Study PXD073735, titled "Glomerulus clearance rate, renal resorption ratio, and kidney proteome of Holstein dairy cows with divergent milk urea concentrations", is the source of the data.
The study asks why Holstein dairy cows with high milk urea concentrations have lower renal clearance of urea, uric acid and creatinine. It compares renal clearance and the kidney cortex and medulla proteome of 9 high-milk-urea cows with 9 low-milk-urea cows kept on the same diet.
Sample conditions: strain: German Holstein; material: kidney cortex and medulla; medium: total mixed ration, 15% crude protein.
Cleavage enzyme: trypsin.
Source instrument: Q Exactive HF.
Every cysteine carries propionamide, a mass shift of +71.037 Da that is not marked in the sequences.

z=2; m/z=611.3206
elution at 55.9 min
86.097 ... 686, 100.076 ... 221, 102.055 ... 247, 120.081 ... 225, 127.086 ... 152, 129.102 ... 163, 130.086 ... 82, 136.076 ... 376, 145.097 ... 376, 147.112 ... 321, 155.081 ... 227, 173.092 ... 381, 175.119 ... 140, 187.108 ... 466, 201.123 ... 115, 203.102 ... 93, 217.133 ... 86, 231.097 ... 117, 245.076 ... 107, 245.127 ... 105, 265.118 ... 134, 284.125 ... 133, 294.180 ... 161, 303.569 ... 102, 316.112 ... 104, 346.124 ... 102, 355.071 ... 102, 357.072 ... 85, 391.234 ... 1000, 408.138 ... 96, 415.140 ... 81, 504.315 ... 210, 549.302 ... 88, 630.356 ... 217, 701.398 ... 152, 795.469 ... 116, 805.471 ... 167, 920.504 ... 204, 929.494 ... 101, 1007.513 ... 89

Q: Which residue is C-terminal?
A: K, that is, lysine.

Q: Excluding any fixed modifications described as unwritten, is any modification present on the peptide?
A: The answer is no.

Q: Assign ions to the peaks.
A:
ion	m/z
y1+ +K	147.112
y2+ +F	294.180
y3+ +P	391.234
y4+ +L	504.315
y7+ +STL	805.471
y8+ +D	920.504
b2+ +AT	173.092
y1-H2O+	129.102
y1-NH3+	130.086
b2-H2O+	155.081
b3-H2O+	284.125
a2+	145.097
int. TE-CO	203.102
int. PF-CO	217.133
int. TE	231.097
int. ED	245.076
int. PF	245.127
int. TED	346.124
imm. L/I	86.097
imm. E	102.055
imm. F	120.081

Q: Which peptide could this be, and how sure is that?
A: ATEDSTLLPFK
Confidence in the match: 99%